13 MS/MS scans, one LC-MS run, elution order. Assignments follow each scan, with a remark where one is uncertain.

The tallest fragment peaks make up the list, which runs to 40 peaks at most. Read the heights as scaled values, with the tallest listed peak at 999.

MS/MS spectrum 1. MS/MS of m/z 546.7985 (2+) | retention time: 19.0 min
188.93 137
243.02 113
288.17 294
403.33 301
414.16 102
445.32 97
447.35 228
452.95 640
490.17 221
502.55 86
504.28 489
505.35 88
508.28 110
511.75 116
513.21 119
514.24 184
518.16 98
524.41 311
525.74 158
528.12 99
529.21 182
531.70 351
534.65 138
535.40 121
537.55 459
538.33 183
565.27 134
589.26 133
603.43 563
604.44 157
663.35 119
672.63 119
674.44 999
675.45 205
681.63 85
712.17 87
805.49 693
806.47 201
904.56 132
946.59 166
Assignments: 403.33 -> y3 +K[+57.0215]AK | 504.28 -> y4 +T | 603.43 -> y5 +V | 674.44 -> y6 +A | 805.49 -> y7 +M | 904.56 -> y8 +V | 452.95 -> y8^2 | 288.17 -> b3 +GMV | 490.17 -> b5 +MA | 589.26 -> b6 +V | 946.59 -> b9 +TK[+57.0215]A | 537.55 -> prec-18^2 | 505.35 -> y4+i | 604.44 -> y5+i | 675.45 -> y6+i | 806.47 -> y7+i
Interpretation: GMVMAVTK[+57.0215]AK (70%)

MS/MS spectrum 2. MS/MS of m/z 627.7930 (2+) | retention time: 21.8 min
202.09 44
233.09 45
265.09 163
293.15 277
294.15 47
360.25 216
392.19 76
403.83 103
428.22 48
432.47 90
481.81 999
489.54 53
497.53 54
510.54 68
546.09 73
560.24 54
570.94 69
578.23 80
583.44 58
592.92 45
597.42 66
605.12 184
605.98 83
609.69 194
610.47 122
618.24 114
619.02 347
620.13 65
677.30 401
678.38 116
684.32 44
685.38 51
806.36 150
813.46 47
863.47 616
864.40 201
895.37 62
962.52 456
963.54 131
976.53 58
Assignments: 360.25 -> y2 +K[+57.0215]R | 677.30 -> y5 +GME | 806.36 -> y6 +E | 403.83 -> y6^2 | 863.47 -> y7 +G | 432.47 -> y7^2 | 962.52 -> y8 +V | 481.81 -> y8^2 | 293.15 -> b2 +YE | 392.19 -> b3 +V | 578.23 -> b5 +GE | 895.37 -> b8 +GME | 560.24 -> b5-18 | 265.09 -> a2 | 619.02 -> prec-18^2 | 678.38 -> y5+i | 864.40 -> y7+i | 963.54 -> y8+i
Interpretation: YEVGEGMEK[+57.0215]R (70%)

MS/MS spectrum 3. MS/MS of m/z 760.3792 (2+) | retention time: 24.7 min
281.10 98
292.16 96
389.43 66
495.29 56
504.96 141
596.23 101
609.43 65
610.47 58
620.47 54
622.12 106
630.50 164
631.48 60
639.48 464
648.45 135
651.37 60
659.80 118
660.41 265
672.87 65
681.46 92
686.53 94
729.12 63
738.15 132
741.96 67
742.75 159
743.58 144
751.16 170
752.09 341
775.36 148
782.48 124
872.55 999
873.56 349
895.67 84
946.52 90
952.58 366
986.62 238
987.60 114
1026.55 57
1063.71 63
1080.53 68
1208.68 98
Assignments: 775.36 -> y7 | 872.55 -> y8 +P | 986.62 -> y9 +N | 639.48 -> y11^2 +YQ | 648.45 -> b5 | 946.52 -> b9 | 620.47 -> a5 | 630.50 -> b5-18 or y11-18^2 | 873.56 -> y8+i | 987.60 -> y9+i
Interpretation: LEYQNPGGSVK[+57.0215]DR (50%); or LEYQNPGGSVKD[+57.0215]R (20%)
The site of the modification is ambiguous.

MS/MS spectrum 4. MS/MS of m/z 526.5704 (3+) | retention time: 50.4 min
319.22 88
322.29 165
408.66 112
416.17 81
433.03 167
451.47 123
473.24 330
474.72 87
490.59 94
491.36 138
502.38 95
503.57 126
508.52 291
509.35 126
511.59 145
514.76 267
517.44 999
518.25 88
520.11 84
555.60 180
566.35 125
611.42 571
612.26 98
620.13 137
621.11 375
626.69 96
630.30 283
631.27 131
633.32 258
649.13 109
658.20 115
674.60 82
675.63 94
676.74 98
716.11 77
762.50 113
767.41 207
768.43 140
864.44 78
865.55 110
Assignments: 319.22 -> y3 +N[+0.9840]GK | 633.32 -> y5 +WQ | 762.50 -> y6 +E | 474.72 -> y7^2 +W | 408.66 -> b7^2 | 473.24 -> b8^2 +E | 566.35 -> b9^2 +W | 716.11 -> b12^2 +QN[+0.9840]G | 630.30 -> b6 or b10^2
Interpretation: DRPSSSWEWQN[+0.9840]GK (90%)
Intensity explained: 21%

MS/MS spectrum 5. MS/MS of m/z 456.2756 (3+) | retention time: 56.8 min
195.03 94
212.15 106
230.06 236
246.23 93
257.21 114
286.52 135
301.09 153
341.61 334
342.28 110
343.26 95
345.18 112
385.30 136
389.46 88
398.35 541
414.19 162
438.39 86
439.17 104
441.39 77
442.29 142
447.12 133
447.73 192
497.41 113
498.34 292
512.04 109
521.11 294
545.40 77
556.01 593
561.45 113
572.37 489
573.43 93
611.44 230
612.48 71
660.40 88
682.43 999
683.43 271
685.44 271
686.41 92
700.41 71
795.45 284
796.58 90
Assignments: 246.23 -> y2 +AR | 345.18 -> y3 +V | 572.37 -> y5 +IN | 685.44 -> y6 +I | 556.01 -> y10^2 | 257.21 -> b2 +[+57.0215]-AK | 682.43 -> b6 | 341.61 -> b6^2 | 795.45 -> b7 +I | 398.35 -> b7^2 | 512.04 -> b9^2 +IN | 561.45 -> b10^2 +V | 442.29 -> y4-17 | 389.46 -> b7-18^2 | 573.43 -> y5+i | 683.43 -> b6+i | 686.41 -> y6+i | 796.58 -> b7+i
Interpretation: [+57.0215]-AKPSLQIINVAR (35%); or AK[+57.0215]PSLQIINVAR (35%)
The site of the modification is ambiguous.

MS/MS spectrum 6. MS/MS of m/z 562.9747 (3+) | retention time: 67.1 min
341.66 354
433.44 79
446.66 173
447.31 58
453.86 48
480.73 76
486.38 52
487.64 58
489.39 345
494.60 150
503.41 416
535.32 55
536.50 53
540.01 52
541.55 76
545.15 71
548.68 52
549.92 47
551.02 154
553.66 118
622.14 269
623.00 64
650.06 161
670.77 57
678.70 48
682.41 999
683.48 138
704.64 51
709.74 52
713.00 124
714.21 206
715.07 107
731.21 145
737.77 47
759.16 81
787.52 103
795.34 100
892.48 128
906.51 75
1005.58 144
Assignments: 486.38 -> y4 | 682.41 -> y6 +PV | 341.66 -> y6^2 | 795.34 -> y7 +I | 709.74 -> y11^2 | 759.16 -> y12^2 +V | 787.52 -> y13^2 +G | 892.48 -> b7 | 446.66 -> b7^2 | 1005.58 -> b8 +I | 503.41 -> b8^2 | 906.51 -> y8-17 | 683.48 -> y6+i
Interpretation: LGVNH[+57.0215]WQIPVNQPK (30%); or [+57.0215]-LGVNHWQIPVNQPK (5%)
The site of the modification is ambiguous.

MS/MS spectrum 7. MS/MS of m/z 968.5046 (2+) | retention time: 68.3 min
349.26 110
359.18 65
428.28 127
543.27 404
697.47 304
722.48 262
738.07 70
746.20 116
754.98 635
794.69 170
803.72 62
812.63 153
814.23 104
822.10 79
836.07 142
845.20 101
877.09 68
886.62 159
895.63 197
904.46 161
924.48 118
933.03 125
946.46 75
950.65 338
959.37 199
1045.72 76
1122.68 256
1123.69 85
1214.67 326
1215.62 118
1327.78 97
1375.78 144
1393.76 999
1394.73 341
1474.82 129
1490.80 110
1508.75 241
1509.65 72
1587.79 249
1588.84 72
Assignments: 349.26 -> y3 +TTK | 722.48 -> y6 +LFI | 1122.68 -> y9 +RED | 1393.76 -> y12 +GVD | 697.47 -> y12^2 | 1508.75 -> y13 +N[+0.9840] | 754.98 -> y13^2 | 812.63 -> y14^2 +D | 933.03 -> y16^2 +LK | 428.28 -> b4 | 543.27 -> b5 +N[+0.9840] | 1214.67 -> b11 | 1327.78 -> b12 +L | 1474.82 -> b13 +F | 738.07 -> b13^2 | 1587.79 -> b14 +I | 794.69 -> b14^2 | 845.20 -> b15^2 +T | 895.63 -> b16^2 +T | 1375.78 -> y12-18 | 1490.80 -> y13-18 | 836.07 -> b15-18^2 | 886.62 -> b16-18^2 | 959.37 -> prec-18^2 | 1123.69 -> y9+i | 1215.62 -> b11+i | 1394.73 -> y12+i | 1509.65 -> y13+i | 1588.84 -> b14+i
Interpretation: ALKDN[+0.9840]GVDREDLFITTK (99%)
Intensity explained: 84%

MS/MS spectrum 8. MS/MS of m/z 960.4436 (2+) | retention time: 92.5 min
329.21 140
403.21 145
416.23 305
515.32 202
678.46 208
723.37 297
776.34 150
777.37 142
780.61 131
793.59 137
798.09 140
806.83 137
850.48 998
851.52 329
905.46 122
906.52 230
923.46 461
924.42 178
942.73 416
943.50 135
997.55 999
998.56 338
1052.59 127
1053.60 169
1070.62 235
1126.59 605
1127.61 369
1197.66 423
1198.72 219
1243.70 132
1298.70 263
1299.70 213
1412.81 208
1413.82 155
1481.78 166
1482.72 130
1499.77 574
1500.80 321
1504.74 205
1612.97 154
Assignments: 329.21 -> y3 +GPR | 416.23 -> y4 +S | 515.32 -> y5 +V | 678.46 -> y6 +Y | 793.59 -> y7 +D | 850.48 -> y8 +G | 997.55 -> y9 +F | 1126.59 -> y10 +E | 1197.66 -> y11 +A | 1298.70 -> y12 +T | 1412.81 -> y13 +N | 1499.77 -> y14 +S | 1612.97 -> y15 +I | 806.83 -> y15^2 | 723.37 -> b6 | 923.46 -> b8 +AE | 1070.62 -> b9 +F | 1504.74 -> b13 | 1481.78 -> y14-18 | 798.09 -> y15-18^2 | 403.21 -> b3-18 | 905.46 -> b8-18 | 906.52 -> b8-17 | 1052.59 -> b9-18 | 1053.60 -> b9-17 | 776.34 -> b7-18 or y7-17 | 851.52 -> y8+i | 924.42 -> b8+i | 998.56 -> y9+i | 1198.72 -> y11+i | 1299.70 -> y12+i | 1413.82 -> y13+i | 1500.80 -> y14+i
Interpretation: [+57.0215]-YSISNTAEFGDYVSGPR (50%)

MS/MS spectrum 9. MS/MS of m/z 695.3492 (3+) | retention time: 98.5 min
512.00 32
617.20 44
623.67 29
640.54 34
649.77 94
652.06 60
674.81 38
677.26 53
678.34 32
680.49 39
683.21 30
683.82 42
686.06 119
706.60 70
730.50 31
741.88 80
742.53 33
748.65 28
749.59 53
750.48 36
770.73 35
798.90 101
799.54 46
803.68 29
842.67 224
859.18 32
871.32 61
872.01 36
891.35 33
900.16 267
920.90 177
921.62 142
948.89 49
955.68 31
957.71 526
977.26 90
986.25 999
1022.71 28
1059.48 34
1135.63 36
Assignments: 730.50 -> y6 | 1022.71 -> y8 +YE | 1135.63 -> y9 +L | 649.77 -> y10^2 +Y | 706.60 -> y11^2 +L | 741.88 -> y12^2 +A | 798.90 -> y13^2 +N | 842.67 -> y14^2 +S | 900.16 -> y15^2 +D | 957.71 -> y16^2 +D | 986.25 -> y17^2 +G | 955.68 -> b17^2 | 977.26 -> y17-18^2
Interpretation: IGDDSNALYLYEK[+57.0215]ELGAR (55%); or IGDDSNALYLYEKE[+57.0215]LGAR (15%)
The site of the modification is ambiguous.

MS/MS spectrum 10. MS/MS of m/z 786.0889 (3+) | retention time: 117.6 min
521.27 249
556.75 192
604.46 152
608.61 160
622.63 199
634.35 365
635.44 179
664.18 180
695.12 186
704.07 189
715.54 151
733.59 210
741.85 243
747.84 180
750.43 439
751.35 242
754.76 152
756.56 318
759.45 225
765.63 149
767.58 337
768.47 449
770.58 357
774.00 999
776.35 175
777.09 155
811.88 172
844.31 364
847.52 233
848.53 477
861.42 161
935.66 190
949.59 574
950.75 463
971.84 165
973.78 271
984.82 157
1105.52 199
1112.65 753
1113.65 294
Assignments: 521.27 -> y5 | 634.35 -> y6 +I | 733.59 -> y7 +V | 848.53 -> y8 +D | 949.59 -> y9 +T | 1112.65 -> y10 +Y | 664.18 -> y12^2 +TL | 756.56 -> y14^2 +QG | 622.63 -> b12^2 | 704.07 -> b13^2 +Y | 754.76 -> b14^2 +T | 811.88 -> b15^2 +D | 861.42 -> b16^2 +V | 1105.52 -> b21^2 | 715.54 -> y7-18 | 695.12 -> b13-18^2 | 973.78 -> b18-18^2 | 635.44 -> y6+i | 1113.65 -> y10+i
Interpretation: LKGVDFLAQGTLYTDVIESGTK via the M+1 peak (90%)
Intensity explained: 47%

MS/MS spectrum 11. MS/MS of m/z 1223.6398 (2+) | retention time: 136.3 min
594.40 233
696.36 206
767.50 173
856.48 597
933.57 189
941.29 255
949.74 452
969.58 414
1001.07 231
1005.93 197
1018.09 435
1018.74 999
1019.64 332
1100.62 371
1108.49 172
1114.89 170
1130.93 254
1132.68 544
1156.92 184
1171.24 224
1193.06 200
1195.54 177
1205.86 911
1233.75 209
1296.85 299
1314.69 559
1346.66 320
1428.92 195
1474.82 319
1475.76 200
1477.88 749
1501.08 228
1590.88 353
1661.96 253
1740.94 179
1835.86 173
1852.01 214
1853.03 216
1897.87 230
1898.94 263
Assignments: 1018.74 -> y9 | 1132.68 -> y10 +N | 1233.75 -> y11 +T | 1346.66 -> y12 +L | 1477.88 -> y13 +M | 1590.88 -> y14 +I | 1661.96 -> y15 +A | 856.48 -> b8 | 969.58 -> b9 +I | 1100.62 -> b10 +M | 1314.69 -> b12 +LT | 1428.92 -> b13 +N | 1740.94 -> b16 +PNT | 696.36 -> b6-18 | 767.50 -> b7-18 | 1296.85 -> b12-18 | 1019.64 -> y9+i
Interpretation: [+57.0215]-VVNENTAAIMLTNPNTLGIFEK (35%)

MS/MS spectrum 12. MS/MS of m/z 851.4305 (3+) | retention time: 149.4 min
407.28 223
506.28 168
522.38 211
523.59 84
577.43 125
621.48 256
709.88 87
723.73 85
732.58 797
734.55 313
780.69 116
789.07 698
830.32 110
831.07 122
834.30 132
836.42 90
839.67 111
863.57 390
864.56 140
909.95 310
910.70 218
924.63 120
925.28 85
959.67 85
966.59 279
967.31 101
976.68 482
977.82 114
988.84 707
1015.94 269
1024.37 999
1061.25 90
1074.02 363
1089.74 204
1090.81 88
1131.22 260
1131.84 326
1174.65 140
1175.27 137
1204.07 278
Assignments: 522.38 -> y4 | 621.48 -> y5 +V | 734.55 -> y6 +I | 863.57 -> y7 +E | 976.68 -> y8 +I | 1089.74 -> y9 +L | 924.63 -> y15^2 | 988.84 -> y17^2 +GA | 1024.37 -> y18^2 +A | 1131.22 -> y20^2 +DV | 1174.65 -> y21^2 +S | 506.28 -> b4 | 577.43 -> b5 +A | 732.58 -> b13^2 | 789.07 -> b14^2 +L | 909.95 -> b16^2 +IE | 966.59 -> b17^2 +I | 1204.07 -> b21^2 | 959.67 -> y8-17 | 407.28 -> b3 or y3 | 864.56 -> y7+i | 977.82 -> y8+i | 1090.81 -> y9+i
Interpretation: [+57.0215]-FSDVAGADEEKQELIEIVDFLK (75%)

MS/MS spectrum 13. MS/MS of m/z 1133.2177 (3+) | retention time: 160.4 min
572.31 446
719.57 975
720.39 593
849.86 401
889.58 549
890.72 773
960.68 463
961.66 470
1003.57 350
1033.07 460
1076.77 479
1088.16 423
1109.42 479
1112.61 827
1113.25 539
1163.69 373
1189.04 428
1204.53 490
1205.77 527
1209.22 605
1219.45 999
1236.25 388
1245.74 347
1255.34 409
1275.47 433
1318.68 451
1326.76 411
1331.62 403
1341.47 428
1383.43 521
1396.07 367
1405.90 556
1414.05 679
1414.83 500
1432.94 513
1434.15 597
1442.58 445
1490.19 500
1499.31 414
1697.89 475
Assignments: 572.31 -> y5 | 719.57 -> y6 +F | 889.58 -> y8 +GL | 960.68 -> y9 +A | 1697.89 -> y15 | 849.86 -> y15^2 | 1219.45 -> b22^2 | 1255.34 -> b23^2 +A | 1414.05 -> b26^2 +GLF | 1442.58 -> b27^2 +G | 1204.53 -> b11 or y11 | 1318.68 -> y12 or b12 | 720.39 -> y6+i
Interpretation: FHTDVMGDVTTNIGVITYDNEN[+0.9840]AGLFGINLR (45%); or FHTDVMGDVTTNIGVITYDN[+0.9840]ENAGLFGINLR (35%)
The site of the modification is ambiguous.

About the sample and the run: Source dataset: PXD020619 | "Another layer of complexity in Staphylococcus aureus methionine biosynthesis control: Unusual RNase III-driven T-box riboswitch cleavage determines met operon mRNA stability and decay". The sample was sourced from Staphylococcus aureus subsp. aureus str. Newman. Experimental condition: strain: Newman; material: cells; medium: chemically defined medium without methionine; treatment: methionine addition after methionine deprivation; dose: 10 mM methionine; time: 240 min after methionine addition; method: Orbitrap Elite, label-free. enzyme=trypsin. The data were collected using CID fragmentation. Fragments were measured at unit resolution, so match them within 0.5 m/z.